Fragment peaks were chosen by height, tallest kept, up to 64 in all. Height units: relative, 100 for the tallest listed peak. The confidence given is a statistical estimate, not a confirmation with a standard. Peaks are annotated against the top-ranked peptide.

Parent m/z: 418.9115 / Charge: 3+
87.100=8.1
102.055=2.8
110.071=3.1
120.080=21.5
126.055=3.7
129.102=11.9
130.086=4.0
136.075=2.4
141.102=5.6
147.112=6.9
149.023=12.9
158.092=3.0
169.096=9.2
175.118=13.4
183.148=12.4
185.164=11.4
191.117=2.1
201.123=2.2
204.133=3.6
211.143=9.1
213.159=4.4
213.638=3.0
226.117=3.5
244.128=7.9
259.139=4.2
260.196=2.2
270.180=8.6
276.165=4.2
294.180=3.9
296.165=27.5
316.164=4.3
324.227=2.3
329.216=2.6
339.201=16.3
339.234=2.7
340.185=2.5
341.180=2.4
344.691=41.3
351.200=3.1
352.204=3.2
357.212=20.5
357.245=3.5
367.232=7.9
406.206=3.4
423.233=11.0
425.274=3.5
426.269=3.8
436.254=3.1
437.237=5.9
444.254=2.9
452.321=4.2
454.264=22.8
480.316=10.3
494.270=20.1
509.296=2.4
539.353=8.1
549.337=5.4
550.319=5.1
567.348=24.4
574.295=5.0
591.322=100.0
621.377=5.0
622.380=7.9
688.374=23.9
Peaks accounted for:
| m/z | ion |
|---|---|
| 175.118 | y1 |
| 276.165 | y2 |
| 423.233 | y3 |
| 494.270 | y4 |
| 591.322 | y5 |
| 296.165 | y5 2+ |
| 688.374 | y6 |
| 344.691 | y6 2+ |
| 244.128 | b2 |
| 357.212 | b3 |
| 454.264 | b4 |
| 567.348 | b5 |
| 158.092 | y1-NH3 |
| 259.139 | y2-NH3 |
| 406.206 | y3-NH3 |
| 574.295 | y5-NH3 |
| 226.117 | b2-H2O |
| 339.201 | b3-H2O |
| 340.185 | b3-NH3 |
| 436.254 | b4-H2O |
| 437.237 | b4-NH3 |
| 549.337 | b5-H2O |
| 550.319 | b5-NH3 |
| 329.216 | a3 |
| 426.269 | a4 |
| 539.353 | a5 |
| 141.102 | int PA-CO |
| 169.096 | int PA |
| 183.148 | int LP-CO |
| 211.143 | int LP |
| 316.164 | int PAF |
| 324.227 | int LPI |
| 452.321 | int KLPI |
| 120.080 | F immonium |
Candidate peptides:
1) DKLPIPPAFTR [firm]
Formula: C59H95N15O15 | Explained intensity: 75% | Bond coverage: 9 of 10 | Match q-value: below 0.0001 | Protein match: B30.2/SPRY domain-containing protein (LOC115570627, A0A671Y2X0) | Location: 631-641 | Protein's organism: Sparus aurata | Measured neutral mass: 1253.713 Da | Residues whose order the peaks leave open: D1-K2

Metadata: The sample derives from Sparus aurata. Conditions of this sample: material: skin mucus; treatment: hypoxia. Proteolysis: trypsin. Instrument: Q Exactive.